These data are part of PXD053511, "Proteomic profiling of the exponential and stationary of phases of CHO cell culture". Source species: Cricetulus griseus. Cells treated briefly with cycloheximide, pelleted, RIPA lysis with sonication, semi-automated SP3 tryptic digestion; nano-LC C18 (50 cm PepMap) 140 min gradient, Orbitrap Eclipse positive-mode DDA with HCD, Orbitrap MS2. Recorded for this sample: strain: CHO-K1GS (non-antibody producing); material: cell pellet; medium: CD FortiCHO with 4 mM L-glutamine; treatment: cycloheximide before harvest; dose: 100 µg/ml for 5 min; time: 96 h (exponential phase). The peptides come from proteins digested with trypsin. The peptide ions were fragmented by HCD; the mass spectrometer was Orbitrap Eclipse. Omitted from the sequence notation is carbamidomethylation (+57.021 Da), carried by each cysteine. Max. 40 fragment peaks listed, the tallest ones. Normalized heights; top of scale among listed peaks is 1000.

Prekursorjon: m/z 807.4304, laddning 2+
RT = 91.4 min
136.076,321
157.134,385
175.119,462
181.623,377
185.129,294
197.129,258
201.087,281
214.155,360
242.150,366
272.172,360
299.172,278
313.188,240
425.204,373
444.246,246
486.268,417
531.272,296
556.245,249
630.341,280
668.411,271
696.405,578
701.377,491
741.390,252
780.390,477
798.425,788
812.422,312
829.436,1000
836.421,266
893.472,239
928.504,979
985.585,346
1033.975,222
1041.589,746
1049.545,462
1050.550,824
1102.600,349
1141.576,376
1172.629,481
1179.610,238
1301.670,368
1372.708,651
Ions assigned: internal-LA-CO 157.134, y1 175.119, internal-LA 185.129, internal-AE 201.087, a2 214.155, b2 242.150, y2 272.172, internal-VQA 299.172, b3 313.188, b4-NH3 425.204, y4 531.272, b5-NH3 556.245, y5 630.341, y6 701.377, precursor-H2O^2 798.425, y7 829.436, y8 928.504, y9 1041.589, y10 1172.629, y11 1301.670, y12 1372.708
Possible identities:
1. QLAEMLVQAVQMPR [confident]
Modified residues: none; Calculated mass: 1612.8429 Da; Mass error: +2.1 ppm; Bonds covered: 11 of 13; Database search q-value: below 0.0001; Measured neutral mass: 1612.846 Da